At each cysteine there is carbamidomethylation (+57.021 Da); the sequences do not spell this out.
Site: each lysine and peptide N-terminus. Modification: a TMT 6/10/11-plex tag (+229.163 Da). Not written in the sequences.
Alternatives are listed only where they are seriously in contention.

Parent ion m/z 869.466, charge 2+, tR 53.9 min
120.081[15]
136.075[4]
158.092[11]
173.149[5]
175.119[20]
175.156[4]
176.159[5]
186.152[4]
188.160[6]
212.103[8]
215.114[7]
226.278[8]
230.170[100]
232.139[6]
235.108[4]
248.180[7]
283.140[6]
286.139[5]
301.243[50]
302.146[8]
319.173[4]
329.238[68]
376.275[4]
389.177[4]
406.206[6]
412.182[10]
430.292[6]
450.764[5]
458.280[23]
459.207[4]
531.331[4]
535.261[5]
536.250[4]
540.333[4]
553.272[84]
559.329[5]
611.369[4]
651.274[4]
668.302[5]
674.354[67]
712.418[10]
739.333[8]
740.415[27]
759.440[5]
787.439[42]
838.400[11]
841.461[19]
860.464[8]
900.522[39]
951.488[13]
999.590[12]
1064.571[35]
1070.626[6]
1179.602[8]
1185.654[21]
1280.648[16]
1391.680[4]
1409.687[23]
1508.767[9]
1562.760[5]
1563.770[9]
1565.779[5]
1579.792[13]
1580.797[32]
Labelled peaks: 120.081 is immonium F | 158.092 is y1-NH3 | 175.119 is y1 | 215.114 is y2-NH3 | 230.170 is whole tag | 232.139 is y2 | 235.108 is internal FS | 286.139 is internal VAD | 301.243 is a1 | 302.146 is y3-NH3 | 319.173 is y3 | 329.238 is b1 | 389.177 is y4-NH3 | 406.206 is y4 | 458.280 is b2 | 459.207 is internal ETDI | 531.331 is a3 | 535.261 is y5-H2O | 536.250 is y5-NH3 | 553.272 is y5 | 559.329 is b3 | 651.274 is y6-NH3 | 668.302 is y6 | 674.354 is b4 | 739.333 is y7 | 759.440 is a5 | 787.439 is b5 | 838.400 is y8 | 860.464 is parent-H2O 2+ | 900.522 is b6 | 951.488 is y9 | 999.590 is b7 | 1064.571 is y10 | 1070.626 is b8 | 1179.602 is y11 | 1185.654 is b9 | 1280.648 is y12 | 1391.680 is y13-H2O | 1409.687 is y13
Top candidate: VETDIIVADFSSGR - confident, 99%
Modified residues: only the fixed ones; Chemical formula: C73[13C]4H125N18[15N]O26; Monoisotopic mass: 1736.9148 Da; Bonds covered: 13 of 13; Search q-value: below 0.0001; Protein: Inactive hydroxysteroid dehydrogenase-like protein 1 (HSDL1, Q3SXM5); Protein positions: 117-130; Precursor neutral mass: 1736.917 Da

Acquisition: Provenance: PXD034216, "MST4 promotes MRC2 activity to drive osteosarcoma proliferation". The sample analysed here came from Homo sapiens. Cell pellets lysed in SDT buffer, FASP trypsin digestion, TMT 6-plex labelling, high-pH reverse-phase fractionation, nanoLC C18 separation, Orbitrap data-dependent top10 HCD acquisition in positive mode. Sample details: strain: SaOS-2; material: osteosarcoma cells; tmt mix: MST4 overexpression and empty vector control, three replicates each. Proteins were proteolysed with trypsin. Instrument and fragmentation method: Orbitrap Fusion, HCD.